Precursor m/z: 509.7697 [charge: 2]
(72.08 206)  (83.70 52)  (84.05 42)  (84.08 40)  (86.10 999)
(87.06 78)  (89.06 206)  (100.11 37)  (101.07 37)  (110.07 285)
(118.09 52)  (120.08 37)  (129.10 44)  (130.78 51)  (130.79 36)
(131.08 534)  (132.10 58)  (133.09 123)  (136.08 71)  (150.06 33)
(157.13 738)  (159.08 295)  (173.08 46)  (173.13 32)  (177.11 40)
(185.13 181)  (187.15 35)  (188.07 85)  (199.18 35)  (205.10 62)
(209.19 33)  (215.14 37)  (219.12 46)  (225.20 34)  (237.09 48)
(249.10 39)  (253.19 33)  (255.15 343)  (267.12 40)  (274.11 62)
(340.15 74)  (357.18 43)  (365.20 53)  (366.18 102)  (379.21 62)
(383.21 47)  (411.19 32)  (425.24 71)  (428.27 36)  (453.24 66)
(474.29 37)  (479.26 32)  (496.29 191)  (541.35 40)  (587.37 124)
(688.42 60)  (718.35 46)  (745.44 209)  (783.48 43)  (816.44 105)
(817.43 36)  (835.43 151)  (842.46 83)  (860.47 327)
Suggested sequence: SADGTLRLW (prob. 98%)
PTMs: none
Elemental formula: C45H71N13O14
Explained intensity: 38%
Bonds covered: 6 of 8
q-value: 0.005
From protein: Striatin (STRN, O43815)
Location: 588-596
Protein's organism: Homo sapiens
Neutral mass: 1017.525 Da
Annotated peaks:
(72.08 206)[unknown]  (83.70 52)[unknown]  (84.05 42)[unknown]  (84.08 40)[unknown]  (86.10 999)[imm L/I]
(87.06 78)[unknown]  (89.06 206)[unknown]  (100.11 37)[unknown]  (101.07 37)[unknown]  (110.07 285)[unknown]
(118.09 52)[unknown]  (120.08 37)[unknown]  (129.10 44)[unknown]  (130.78 51)[unknown]  (130.79 36)[unknown]
(131.08 534)[a2]  (132.10 58)[unknown]  (133.09 123)[unknown]  (136.08 71)[unknown]  (150.06 33)[unknown]
(157.13 738)[unknown]  (159.08 295)[b2]  (173.08 46)[unknown]  (173.13 32)[unknown]  (177.11 40)[unknown]
(185.13 181)[unknown]  (187.15 35)[unknown]  (188.07 85)[unknown]  (199.18 35)[unknown]  (205.10 62)[y1]
(209.19 33)[unknown]  (215.14 37)[unknown]  (219.12 46)[unknown]  (225.20 34)[unknown]  (237.09 48)[unknown]
(249.10 39)[unknown]  (253.19 33)[unknown]  (255.15 343)[unknown]  (267.12 40)[unknown]  (274.11 62)[b3]
(340.15 74)[unknown]  (357.18 43)[unknown]  (365.20 53)[unknown]  (366.18 102)[unknown]  (379.21 62)[unknown]
(383.21 47)[unknown]  (411.19 32)[unknown]  (425.24 71)[unknown]  (428.27 36)[int(GTLR)]  (453.24 66)[unknown]
(474.29 37)[y3]  (479.26 32)[unknown]  (496.29 191)[unknown]  (541.35 40)[unknown]  (587.37 124)[y4]
(688.42 60)[y5]  (718.35 46)[unknown]  (745.44 209)[y6]  (783.48 43)[unknown]  (816.44 105)[unknown]
(817.43 36)[unknown]  (835.43 151)[unknown]  (842.46 83)[y7-H2O]  (860.47 327)[y7]

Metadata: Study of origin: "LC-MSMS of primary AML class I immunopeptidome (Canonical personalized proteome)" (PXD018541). Sample origin: Homo sapiens. Sample conditions: material: leukemic blasts; clinical group: acute myeloid leukemia; extract: MHC class I peptides. No enzymatic digestion preceded the measurement of these peptides. MS/MS acquired on Q Exactive HF.